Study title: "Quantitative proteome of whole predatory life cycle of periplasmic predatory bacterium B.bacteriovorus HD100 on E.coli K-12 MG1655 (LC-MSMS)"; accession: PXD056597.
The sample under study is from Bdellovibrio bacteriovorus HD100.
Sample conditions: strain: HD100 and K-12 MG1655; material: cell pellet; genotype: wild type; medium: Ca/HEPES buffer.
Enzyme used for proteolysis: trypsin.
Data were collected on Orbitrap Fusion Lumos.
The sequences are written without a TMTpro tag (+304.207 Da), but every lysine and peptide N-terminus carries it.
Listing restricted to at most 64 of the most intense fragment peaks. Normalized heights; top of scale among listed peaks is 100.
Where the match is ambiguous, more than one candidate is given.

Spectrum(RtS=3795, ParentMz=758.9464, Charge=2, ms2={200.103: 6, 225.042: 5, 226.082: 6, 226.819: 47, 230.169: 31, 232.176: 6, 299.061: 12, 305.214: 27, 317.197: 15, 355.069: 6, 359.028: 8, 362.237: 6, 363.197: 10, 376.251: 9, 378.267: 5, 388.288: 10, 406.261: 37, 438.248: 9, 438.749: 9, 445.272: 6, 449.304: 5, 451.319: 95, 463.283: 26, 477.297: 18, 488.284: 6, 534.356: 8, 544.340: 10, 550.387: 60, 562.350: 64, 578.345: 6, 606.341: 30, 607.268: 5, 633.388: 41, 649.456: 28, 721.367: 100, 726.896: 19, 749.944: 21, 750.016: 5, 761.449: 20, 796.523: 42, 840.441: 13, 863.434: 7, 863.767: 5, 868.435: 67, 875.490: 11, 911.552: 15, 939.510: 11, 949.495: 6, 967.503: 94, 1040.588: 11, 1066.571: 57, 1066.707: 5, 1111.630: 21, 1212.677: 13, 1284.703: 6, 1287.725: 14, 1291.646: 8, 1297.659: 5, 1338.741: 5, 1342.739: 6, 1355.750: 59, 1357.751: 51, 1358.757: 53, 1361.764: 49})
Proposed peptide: TAEDFVVK (99%)
Molecular formula: C57[13C]14H115N11[15N]4O20 | Calculated monoisotopic mass: 1515.8794 Da | Mass error: -0.8 ppm | Share of listed intensity explained: 52% | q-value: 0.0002 | Species: Bdellovibrio bacteriovorus
Fragment ions: 451.32 = y1, 550.39 = y2, 649.46 = y3, 796.52 = y4, 911.55 = y5, 1040.59 = y6, 1111.63 = y7, 406.26 = b1, 477.30 = b2, 606.34 = b3, 721.37 = b4, 868.44 = b5, 967.50 = b6, 1066.57 = b7, 949.50 = b6-H2O, 378.27 = a1, 449.30 = a2, 578.35 = a3, 840.44 = a5, 939.51 = a6, 749.94 = precursor-H2O^2, 305.21 = cleaved tag